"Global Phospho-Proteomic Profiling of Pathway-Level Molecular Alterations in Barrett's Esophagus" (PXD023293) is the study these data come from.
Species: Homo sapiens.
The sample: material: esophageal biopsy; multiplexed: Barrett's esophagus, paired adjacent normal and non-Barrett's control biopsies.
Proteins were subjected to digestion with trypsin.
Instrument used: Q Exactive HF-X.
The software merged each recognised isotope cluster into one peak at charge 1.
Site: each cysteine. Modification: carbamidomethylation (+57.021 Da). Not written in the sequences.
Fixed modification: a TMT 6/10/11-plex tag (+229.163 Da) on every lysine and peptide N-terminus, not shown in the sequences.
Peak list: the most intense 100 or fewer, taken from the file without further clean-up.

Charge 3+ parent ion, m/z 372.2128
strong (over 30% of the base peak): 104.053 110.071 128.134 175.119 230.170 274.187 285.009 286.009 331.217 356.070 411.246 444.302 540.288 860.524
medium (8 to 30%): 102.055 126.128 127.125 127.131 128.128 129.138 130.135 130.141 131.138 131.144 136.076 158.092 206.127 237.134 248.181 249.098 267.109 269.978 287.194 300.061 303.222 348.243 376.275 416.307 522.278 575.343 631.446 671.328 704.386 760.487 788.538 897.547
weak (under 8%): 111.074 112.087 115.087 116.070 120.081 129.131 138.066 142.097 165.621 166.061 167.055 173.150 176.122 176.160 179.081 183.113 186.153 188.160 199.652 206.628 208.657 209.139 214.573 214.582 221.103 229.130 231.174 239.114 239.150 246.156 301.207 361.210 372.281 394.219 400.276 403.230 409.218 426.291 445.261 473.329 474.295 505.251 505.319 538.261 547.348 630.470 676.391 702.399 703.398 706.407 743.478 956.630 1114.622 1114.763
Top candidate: TIMEHVR
Probability: 99%
Competing matches: none close
PTMs: only the fixed ones
Chemical formula: C45[13C]4H84N13[15N]O13S
Precursor error: -0.2 ppm
Matched intensity: 64%
Bond coverage: 6 of 6
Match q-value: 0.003
Organism: Homo sapiens
Measured neutral mass: 1113.617 Da
Residues the ladder does not order: none
Ion assignments: 102.055 immonium E | 104.053 immonium M | 110.071 immonium H | 111.074 immonium H iso1 | 112.087 immonium R-NH3 | 126.128 reporter ion | 127.125 reporter ion | 127.131 reporter ion | 128.128 reporter ion | 128.134 reporter ion | 129.131 reporter ion | 129.138 reporter ion | 130.135 reporter ion | 130.141 reporter ion | 131.138 reporter ion | 131.144 reporter ion | 158.092 y1-NH3 | 175.119 y1 | 176.122 y1 iso1 | 206.127 y3 2+ | 206.628 y3 2+ iso1 | 209.139 int(HV-CO) | 230.170 intact tag | 231.174 intact tag iso1 | 237.134 int(HV) | 239.114 int(EH-CO) | 249.098 int(EH-H2O) | 267.109 int(EH) | 274.187 y2 | 303.222 a1 | 331.217 b1 | 394.219 y3-NH3 | 411.246 y3 | 416.307 a2 | 426.291 b2-H2O | 444.302 b2 | 522.278 y4-H2O | 540.288 y4 | 547.348 a3 | 575.343 b3 | 671.328 y5 | 676.391 a4 | 704.386 b4 | 1114.622 p